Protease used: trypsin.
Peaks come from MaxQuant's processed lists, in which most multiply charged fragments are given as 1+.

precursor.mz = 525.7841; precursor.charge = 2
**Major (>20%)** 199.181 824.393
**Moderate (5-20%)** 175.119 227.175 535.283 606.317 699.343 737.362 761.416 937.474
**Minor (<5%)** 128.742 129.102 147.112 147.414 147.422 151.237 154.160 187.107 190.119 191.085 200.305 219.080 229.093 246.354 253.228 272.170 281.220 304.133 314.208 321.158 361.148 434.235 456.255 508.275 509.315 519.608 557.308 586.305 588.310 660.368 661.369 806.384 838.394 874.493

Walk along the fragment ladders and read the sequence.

Precursor: m/z 525.7841; charge: 2+; neutral mass: 1049.554 Da.

Stepping through the y ions from the C-terminus, beginning from water plus a proton (19.018):
y1 175.119: +156.101 = R
y? 434.235: +259.116 = a gap (could be C(+57.02) + V, or K + M, or M + Q, in either order)
y? 535.283: +101.048 = T
y? 606.317: +71.034 = A
y? 737.362: +131.045 = M
y? 824.393: +87.031 = S
y? 937.474: +113.081 = L/I
What remains between the final y ion and the whole peptide (MH+)? 113.09 = L/I

b series read N-terminus first; origin at a proton (1.007):
b2 227.175: +226.168 = possibly L/I + L/I
b3 314.208: +87.033 = S

What the steps support is LLSMAT<259.116>R; they leave the rest open. Leu and Ile weigh the same, so both are written L.

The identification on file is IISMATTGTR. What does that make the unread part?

TGT accounts for the 259.116 gap (calc. 259.117).
Whole peptide: calculated 1049.554 Da, measured 1049.554.

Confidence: confident
Labelled peaks: 175.119 = y1 | 191.085 = int. SM-CO | 199.181 = a2 | 219.080 = int. SM | 227.175 = b2 | 304.133 = int. MAT | 314.208 = b3 | 434.235 = y4 | 535.283 = y5 | 588.310 = y6-H2O | 606.317 = y6 | 737.362 = y7 | 806.384 = y8-H2O | 824.393 = y8 | 937.474 = y9